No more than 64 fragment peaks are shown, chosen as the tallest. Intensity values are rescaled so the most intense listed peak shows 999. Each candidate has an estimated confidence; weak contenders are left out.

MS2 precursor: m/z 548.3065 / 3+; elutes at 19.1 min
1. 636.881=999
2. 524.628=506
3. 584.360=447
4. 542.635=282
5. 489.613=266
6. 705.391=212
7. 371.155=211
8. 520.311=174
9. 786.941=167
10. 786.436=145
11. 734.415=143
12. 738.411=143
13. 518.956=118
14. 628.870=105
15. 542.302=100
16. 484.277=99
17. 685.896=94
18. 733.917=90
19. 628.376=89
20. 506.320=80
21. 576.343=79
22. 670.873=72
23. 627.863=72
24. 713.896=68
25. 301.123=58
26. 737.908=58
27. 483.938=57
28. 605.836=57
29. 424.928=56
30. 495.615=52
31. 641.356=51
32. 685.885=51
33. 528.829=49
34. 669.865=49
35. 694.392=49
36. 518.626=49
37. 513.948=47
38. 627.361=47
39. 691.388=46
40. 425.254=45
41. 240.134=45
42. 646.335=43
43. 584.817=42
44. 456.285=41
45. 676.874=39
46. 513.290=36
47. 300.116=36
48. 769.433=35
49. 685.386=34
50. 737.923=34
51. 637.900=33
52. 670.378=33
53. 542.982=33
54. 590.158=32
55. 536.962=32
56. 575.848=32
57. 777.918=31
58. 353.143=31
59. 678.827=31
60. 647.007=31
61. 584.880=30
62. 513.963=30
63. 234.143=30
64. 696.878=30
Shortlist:
#1 APSDPRLRQFLQKS [99%]
Mods: none
Elemental formula: C72H119N23O21
Monoisotopic mass: 1641.8951 Da
Backbone bonds with an ion: 8 of 13
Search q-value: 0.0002
Species: Mus musculus
Residues whose order the peaks leave open: P5-F10
Ion assignments:
y2	234.143
internal-PSD	300.116
b4-H2O	353.143
b4	371.155
y13+++	524.628
parent-H2O+++	542.302
parent-NH3+++	542.635
b10++	584.817
y10++	636.881
b11++	641.356
y11-H2O++	685.386
y11-NH3++	685.885
y11++	694.392
b12-NH3++	696.878
b12++	705.391
y12++	737.908
b13++	769.433
y13-NH3++	777.918
y13++	786.436
y13++ 13C	786.941

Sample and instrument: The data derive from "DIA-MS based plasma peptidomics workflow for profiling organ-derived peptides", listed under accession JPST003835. Sample origin: Mus musculus. Conditions of this sample: material: pancreas; extract: endogenous peptide extract. The spectra come from peptides that were not subjected to protease digestion. MS/MS acquired on timsTOF HT.